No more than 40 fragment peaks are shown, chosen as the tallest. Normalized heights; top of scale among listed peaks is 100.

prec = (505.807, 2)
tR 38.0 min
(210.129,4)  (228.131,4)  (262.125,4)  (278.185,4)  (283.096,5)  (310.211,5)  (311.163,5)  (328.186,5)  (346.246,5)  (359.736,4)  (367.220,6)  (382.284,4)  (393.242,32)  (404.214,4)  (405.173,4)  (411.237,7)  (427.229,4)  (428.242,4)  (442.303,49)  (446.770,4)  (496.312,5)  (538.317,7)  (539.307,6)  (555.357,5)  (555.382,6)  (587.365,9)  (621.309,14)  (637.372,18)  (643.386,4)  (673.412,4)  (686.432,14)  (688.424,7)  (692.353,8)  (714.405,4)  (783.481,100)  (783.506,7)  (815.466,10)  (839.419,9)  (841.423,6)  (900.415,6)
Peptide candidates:
1. AGVPMLPVVK	very likely
Formula: C47H83N11O11S; Monoisotopic mass: 1009.5994 Da; Matched intensity: 48%; Protein: Protoheme IX farnesyltransferase (ctaB, Q9A301); Protein positions: 207-216; Protein's organism: Caulobacter vibrioides
Ions assigned: 228.131 = b3; 310.211 = internal LPV; 442.303 = y4; 555.382 = y5; 637.372 = internal PMLPVV; 686.432 = y6; 783.481 = y7

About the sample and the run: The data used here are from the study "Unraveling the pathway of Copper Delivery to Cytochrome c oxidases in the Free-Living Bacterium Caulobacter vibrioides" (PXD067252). Sample source (organism): Caulobacter vibrioides NA1000. Sample conditions: strain: NA1000; material: whole cells. Protein digestion was performed with trypsin. Which instrument? timsTOF Pro.